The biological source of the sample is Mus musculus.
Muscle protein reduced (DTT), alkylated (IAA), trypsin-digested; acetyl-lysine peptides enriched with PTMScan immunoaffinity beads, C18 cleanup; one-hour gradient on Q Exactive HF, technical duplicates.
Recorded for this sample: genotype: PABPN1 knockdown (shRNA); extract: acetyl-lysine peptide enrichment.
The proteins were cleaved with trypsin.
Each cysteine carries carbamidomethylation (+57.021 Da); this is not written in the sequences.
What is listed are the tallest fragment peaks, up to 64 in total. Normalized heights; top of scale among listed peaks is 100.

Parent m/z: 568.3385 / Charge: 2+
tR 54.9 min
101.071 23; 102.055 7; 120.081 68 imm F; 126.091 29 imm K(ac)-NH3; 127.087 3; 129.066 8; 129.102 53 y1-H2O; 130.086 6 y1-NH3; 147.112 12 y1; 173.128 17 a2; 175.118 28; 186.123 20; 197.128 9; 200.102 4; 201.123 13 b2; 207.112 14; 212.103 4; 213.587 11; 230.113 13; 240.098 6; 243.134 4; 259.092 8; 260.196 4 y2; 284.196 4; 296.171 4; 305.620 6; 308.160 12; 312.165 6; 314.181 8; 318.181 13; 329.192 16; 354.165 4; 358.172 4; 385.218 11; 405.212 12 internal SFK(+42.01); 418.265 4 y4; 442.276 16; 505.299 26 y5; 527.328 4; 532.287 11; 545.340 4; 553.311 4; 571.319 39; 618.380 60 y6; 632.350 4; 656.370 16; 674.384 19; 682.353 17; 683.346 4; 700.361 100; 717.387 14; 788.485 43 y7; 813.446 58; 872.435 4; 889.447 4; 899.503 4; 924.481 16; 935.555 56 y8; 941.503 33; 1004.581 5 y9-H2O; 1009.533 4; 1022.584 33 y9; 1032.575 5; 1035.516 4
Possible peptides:
  LSFK(+42.01)LSSALK, 99%
Modified residues: acetylation on K4 | Calculated mass: 1134.6649 Da | Matched intensity: 41% | Backbone bonds with an ion: 8 of 9 | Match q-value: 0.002 | Organism: Mus musculus | Neutral mass: 1134.662 Da | Order not fixed by the main ion series: S7-A8